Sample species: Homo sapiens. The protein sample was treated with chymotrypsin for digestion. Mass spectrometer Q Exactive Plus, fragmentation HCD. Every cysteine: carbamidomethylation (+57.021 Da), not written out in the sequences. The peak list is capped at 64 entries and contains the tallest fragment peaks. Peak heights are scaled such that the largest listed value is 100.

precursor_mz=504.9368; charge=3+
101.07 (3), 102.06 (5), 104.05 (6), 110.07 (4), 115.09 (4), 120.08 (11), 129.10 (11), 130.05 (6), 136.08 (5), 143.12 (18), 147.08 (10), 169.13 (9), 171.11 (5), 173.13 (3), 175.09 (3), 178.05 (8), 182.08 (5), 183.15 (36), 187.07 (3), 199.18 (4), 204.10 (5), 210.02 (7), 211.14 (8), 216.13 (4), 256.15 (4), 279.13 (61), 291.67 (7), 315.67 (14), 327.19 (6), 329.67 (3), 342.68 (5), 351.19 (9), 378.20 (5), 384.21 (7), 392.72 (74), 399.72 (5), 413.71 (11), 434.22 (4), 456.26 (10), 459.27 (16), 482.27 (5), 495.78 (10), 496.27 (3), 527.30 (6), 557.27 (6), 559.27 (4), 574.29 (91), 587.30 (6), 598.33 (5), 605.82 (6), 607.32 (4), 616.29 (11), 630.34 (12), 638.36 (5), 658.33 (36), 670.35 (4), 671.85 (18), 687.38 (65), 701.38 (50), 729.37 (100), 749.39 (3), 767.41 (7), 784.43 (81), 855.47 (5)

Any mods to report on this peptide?
None.

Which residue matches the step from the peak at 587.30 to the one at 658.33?
Taking the difference yields 71.03, in agreement with alanine (A), residue mass 71.04.

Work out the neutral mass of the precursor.
With 1.00728 as the proton mass, (m/z − 1.00728) × 3 = 1511.789 Da.

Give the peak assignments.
[(101.07, "Q immonium"), (102.06, "E immonium"), (104.05, "M immonium"), (130.05, "y1-NH3"), (143.12, "a2"), (147.08, "y1"), (171.11, "b2"), (183.15, "internal PI-CO"), (187.07, "y2-NH3"), (204.10, "y2"), (211.14, "internal PI"), (279.13, "y5-NH3++"), (329.67, "b6++"), (384.21, "y7-NH3++"), (392.72, "y7++"), (413.71, "b8++"), (456.26, "b4"), (459.27, "y4"), (482.27, "internal PIDR"), (557.27, "y5-NH3"), (574.29, "y5"), (587.30, "b5"), (605.82, "b11++"), (607.32, "y11++"), (630.34, "a6"), (638.36, "internal PIDRVG"), (658.33, "b6"), (670.35, "y6-NH3"), (671.85, "y12++"), (687.38, "y6"), (701.38, "a7"), (729.37, "b7"), (767.41, "y7-NH3"), (784.43, "y7"), (855.47, "y8")]

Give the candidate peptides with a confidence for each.
GLERMAAPIDRVGQ 0.99

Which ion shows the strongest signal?
m/z: 729.37 | Ion: b7 | Description: the first 7 residues (GLERMAA), charge 1+

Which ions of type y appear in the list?
y1, y2, y4, y5, y6, y7, y8, y11 and y12.

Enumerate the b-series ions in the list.
b2, b4, b5, b6, b7, b8 and b11.

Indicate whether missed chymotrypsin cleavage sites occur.
The sequence shows 1: after L2.